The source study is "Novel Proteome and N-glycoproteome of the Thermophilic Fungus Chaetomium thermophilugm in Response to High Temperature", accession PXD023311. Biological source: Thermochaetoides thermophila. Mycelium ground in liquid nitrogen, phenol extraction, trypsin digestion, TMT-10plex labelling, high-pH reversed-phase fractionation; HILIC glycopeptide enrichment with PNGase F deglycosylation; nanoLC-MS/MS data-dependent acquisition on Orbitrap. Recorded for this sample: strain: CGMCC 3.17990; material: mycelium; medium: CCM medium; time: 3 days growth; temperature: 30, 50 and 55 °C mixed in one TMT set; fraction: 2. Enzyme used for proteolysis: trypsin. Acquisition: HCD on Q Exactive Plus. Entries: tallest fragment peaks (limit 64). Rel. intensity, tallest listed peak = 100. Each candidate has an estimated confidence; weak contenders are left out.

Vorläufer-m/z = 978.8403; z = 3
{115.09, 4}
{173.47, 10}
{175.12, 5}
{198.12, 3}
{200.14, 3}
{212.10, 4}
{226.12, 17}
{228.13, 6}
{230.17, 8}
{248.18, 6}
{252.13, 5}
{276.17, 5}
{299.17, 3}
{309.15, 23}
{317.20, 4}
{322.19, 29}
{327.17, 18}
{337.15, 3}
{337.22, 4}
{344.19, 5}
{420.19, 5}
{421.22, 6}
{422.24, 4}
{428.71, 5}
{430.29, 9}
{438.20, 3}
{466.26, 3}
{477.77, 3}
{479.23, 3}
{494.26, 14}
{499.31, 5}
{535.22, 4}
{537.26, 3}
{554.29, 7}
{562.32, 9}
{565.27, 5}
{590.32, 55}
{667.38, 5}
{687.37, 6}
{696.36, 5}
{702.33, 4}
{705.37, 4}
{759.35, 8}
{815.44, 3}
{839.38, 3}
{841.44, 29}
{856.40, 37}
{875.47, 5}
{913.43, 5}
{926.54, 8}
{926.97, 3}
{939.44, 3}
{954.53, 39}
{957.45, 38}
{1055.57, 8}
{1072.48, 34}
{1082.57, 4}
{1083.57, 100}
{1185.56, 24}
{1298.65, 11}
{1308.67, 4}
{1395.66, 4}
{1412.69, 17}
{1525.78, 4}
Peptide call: [TMT6plex]-SLC[Carbamidomethyl]PPGIEPQTINLIDTPGHQDFR, 99%
Theoretical neutral mass: 2933.4908 Da | Explained intensity: 85% | Bonds covered: 20 of 23 | From protein: Tr-type G domain-containing protein (CTHT_0037850, G0S877) | Position in protein: 117-140 | Taxon: Chaetomium thermophilum | Order taken from the database: P5-G6, P9-Q10, Q21-D22
Matched peaks: b8+ 1083.57, b3+ 590.32, b7+ 954.53, y8+ 957.45, y7+ 856.40, y9+ 1072.48, b6+ 841.44, y2+ 322.19, y10+ 1185.56, internal PQT-H2O 309.15, internal PQT 327.17, internal PQ 226.12, y12+ 1412.69, internal PPGIE 494.26, y11+ 1298.65, b2+ 430.29, a3+ 562.32, a8+ 1055.57, cleaved tag 230.17, y6+ 759.35, internal PQTIN 554.29, b4+ 687.37, internal IN 228.13, y1+ 175.12, internal PQTINL 667.38, y7++ 428.71, internal PPG 252.13, y4+ 565.27, y3-NH3+ 420.19, b10+ 1308.67, y13+ 1525.78, y5+ 702.33, internal PGHQD 535.22, b1+ 317.20, y12-NH3+ 1395.66, y7-NH3+ 839.38, y8++ 479.23, internal IN-CO 200.14, internal PQ-CO 198.12, y8-H2O+ 939.44